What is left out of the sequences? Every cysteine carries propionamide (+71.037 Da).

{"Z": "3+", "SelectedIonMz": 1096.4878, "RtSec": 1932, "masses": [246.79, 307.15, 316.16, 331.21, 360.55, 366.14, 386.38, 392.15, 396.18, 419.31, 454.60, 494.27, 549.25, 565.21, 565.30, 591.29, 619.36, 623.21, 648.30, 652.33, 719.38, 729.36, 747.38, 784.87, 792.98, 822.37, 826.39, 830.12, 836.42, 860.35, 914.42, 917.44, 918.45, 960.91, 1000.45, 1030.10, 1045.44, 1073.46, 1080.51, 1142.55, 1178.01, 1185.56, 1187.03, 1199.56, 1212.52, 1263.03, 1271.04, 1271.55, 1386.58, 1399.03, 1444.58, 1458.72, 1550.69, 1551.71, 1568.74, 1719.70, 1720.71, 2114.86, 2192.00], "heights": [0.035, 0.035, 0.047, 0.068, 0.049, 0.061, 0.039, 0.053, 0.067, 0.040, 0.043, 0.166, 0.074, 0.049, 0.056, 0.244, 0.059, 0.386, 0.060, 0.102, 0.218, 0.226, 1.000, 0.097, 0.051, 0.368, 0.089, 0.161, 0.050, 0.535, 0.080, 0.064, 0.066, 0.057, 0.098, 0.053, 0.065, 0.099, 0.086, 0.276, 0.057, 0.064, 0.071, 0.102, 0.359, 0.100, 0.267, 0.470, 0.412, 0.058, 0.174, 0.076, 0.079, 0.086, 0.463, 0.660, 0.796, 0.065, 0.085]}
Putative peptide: GP[+15.9949]P[+15.9949]GHLGVP[+15.9949]GPQGPSGQP[+15.9949]GYCDPSSCSAYGVR
Assignment confidence: medium
Neutral mass: 3286.442 Da
Annotated peaks:
  331.21 y3 +GVR
  494.27 y4 +Y
  565.30 y5 +A
  652.33 y6 +S
  826.39 y7 +C
  1000.45 y9 +SS
  549.25 y10^2 +P
  1212.52 y11 +D
  1386.58 y12 +C
  1719.70 y15 +P[+15.9949]GY
  860.35 y15^2
  1073.46 y20^2
  1271.04 y24^2
  591.29 b6
  648.30 b7 +G
  747.38 b8 +V
  917.44 b10 +P[+15.9949]G
  1142.55 b12 +PQ
  1199.56 b13 +G
  1568.74 b17
  784.87 b17^2
  1550.69 y30-NH3^2
  729.36 b8-H2O
  1551.71 b17-NH3
  719.38 a8
  396.18 internal P[+15.9949]GPQ
  623.21 internal P[+15.9949]GYCD
  918.45 b10 13C
  1271.55 y24^2 13C
  1720.71 y15 13C

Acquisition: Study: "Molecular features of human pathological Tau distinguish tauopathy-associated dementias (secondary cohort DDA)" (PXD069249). This one is from Homo sapiens. The sample: material: brain tissue, Brodmann area 39; extract: sarkosyl-insoluble fraction; clinical group: progressive supranuclear palsy. Digestion: trypsin. Fragmentation: HCD; instrument: Q Exactive HF.